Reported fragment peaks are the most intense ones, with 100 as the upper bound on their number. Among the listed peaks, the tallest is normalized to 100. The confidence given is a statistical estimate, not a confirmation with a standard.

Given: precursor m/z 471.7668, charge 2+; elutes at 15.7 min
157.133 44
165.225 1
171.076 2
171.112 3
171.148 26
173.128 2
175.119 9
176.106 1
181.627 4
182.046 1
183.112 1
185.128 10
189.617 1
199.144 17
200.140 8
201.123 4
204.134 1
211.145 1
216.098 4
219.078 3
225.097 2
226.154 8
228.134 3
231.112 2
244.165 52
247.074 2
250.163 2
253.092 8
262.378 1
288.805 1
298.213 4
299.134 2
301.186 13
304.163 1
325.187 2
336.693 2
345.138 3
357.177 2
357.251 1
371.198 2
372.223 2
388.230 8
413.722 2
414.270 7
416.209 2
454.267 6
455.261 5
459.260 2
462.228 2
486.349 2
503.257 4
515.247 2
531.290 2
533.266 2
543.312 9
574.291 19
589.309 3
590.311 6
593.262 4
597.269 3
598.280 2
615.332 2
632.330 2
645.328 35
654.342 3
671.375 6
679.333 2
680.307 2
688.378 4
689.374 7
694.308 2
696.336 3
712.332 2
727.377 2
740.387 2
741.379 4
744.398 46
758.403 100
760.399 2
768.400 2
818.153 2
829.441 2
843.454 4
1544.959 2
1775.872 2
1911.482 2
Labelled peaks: {"372.223": "y3", "459.260": "y4", "574.291": "y5", "645.328": "y6", "758.403": "y7", "829.441": "y8", "185.128": "b2", "298.213": "b3", "740.387": "y7-H2O", "741.379": "y7-NH3", "371.198": "y7-NH3++", "157.133": "a2"}
Putative IDs:
#1 LAIADSPQK (80%)
#2 LAIADSQPK (10%)
#3 VVVAADVNR (5%)
Measured neutral mass: 941.519 Da

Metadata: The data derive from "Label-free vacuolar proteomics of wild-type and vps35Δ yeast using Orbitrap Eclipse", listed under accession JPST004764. The sample was sourced from Saccharomyces cerevisiae. Sample details: strain: BY4741; material: isolated vacuoles; genotype: vps35 deletion; time: stationary phase. Enzyme used for proteolysis: trypsin. Acquired on Orbitrap Eclipse with HCD.